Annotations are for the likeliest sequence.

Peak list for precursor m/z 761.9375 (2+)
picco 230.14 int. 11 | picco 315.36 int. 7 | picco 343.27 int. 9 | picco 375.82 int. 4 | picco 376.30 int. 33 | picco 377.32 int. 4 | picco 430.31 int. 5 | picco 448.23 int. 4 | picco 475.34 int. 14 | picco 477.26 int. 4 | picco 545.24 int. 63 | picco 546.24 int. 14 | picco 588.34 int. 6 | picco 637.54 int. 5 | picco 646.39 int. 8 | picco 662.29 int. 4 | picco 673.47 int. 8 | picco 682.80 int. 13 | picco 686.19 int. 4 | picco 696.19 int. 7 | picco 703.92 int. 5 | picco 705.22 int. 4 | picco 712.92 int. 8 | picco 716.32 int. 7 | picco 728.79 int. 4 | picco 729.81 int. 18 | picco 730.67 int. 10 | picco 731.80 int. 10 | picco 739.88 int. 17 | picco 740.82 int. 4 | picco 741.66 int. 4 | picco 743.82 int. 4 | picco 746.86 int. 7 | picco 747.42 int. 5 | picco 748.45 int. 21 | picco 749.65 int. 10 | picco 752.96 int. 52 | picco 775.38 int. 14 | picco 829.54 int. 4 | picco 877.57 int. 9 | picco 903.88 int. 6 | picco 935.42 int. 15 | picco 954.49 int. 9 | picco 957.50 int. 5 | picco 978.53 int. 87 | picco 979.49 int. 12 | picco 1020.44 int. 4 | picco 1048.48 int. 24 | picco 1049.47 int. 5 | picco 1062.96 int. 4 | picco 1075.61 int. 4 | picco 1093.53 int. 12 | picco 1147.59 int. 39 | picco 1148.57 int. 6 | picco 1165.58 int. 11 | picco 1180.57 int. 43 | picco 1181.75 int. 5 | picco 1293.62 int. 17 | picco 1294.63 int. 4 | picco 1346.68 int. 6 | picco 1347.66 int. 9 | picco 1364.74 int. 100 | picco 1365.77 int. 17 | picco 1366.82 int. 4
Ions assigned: y1 +K(tmt) = 376.30, y2 +V = 475.34, y3 +L = 588.34, y4 +C(cam) = 748.45, y5 +E = 877.57, y6 +T = 978.53, y7 +D = 1093.53, y8 +S = 1180.57, b1 +(tmt)-L = 343.27, b2 +S = 430.31, b3 +D = 545.24, b4 +T = 646.39, b5 +E = 775.38, b6 +C(cam) = 935.42, b7 +L = 1048.48, b8 +V = 1147.59, y7-H2O = 1075.61, a1 = 315.36, a5 = 747.42, a7 = 1020.44, parent-H2O²⁺ = 752.96, y1 13C = 377.32, b3 13C = 546.24, y4 13C = 749.65, y6 13C = 979.49, b7 13C = 1049.47, b8 13C = 1148.57, y8 13C = 1181.75
Peptide matches: {"(tmt)-LSDTEC(cam)LVK(tmt)": "99%"}
Mods: a TMT 6/10/11-plex tag on the N-terminus, carbamidomethylation on C6 and a TMT 6/10/11-plex tag on K9
Formula: C60[13C]8H117N13[15N]2O21S
Precursor error: +8.3 ppm
Intensity explained: 60%
Backbone bonds with an ion: 8 of 8
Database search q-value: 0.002
From protein: Phosphoribosylaminoimidazole-succinocarboxamide synthase (purC, P0A7D9)
Residues: 74-82
Species: Escherichia coli
Observed mass: 1521.860 Da
Order taken from the database: none

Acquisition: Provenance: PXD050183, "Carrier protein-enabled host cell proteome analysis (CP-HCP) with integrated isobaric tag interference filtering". The sample was sourced from Escherichia coli. Recorded for this sample: strain: DH5-alpha; material: cell lysate digest; medium: LB broth. Digestion of the proteins employed trypsin. Spectra from Orbitrap Fusion, fragmentation method CID. MS2 resolution: low (0.5 m/z tolerance).